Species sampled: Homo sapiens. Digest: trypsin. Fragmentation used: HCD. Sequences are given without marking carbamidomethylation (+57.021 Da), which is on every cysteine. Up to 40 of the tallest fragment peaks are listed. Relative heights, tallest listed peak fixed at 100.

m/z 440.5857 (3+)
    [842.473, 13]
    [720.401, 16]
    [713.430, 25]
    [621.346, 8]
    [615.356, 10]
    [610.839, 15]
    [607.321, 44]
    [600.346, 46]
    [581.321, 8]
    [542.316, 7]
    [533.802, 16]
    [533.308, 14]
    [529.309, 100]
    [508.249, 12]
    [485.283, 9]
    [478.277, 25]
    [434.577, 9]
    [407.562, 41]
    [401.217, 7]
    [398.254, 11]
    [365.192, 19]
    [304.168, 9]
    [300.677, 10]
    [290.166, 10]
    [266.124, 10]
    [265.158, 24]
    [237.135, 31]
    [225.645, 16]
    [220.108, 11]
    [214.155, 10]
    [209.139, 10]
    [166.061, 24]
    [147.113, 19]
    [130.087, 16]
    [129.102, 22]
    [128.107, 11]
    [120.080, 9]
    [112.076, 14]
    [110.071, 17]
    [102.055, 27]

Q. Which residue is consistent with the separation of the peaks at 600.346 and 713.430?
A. That is a gap of 113.084, so it matches leucine or isoleucine (L/I) (residue mass 113.084).

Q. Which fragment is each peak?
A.
mz,ion
147.113,y(1)
529.309,y(4)
265.158,y(4)²⁺
600.346,y(5)
300.677,y(5)²⁺
713.430,y(6)
842.473,y(7)
542.316,y(9)²⁺
610.839,y(10)²⁺
407.562,y(10)³⁺
237.135,b(2)
365.192,b(3)
478.277,b(4)
607.321,b(5)
304.168,b(5)²⁺
720.401,b(6)
129.102,y(1)-H2O
130.087,y(1)-NH3
533.308,y(9)-H2O²⁺
533.802,y(9)-NH3²⁺
209.139,a(2)
434.577,prec-H2O³⁺
266.124,internal-HQ
508.249,internal-HQIE
102.055,Imm-E
110.071,Imm-H

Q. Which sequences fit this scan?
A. VHQIELAPREK (confident)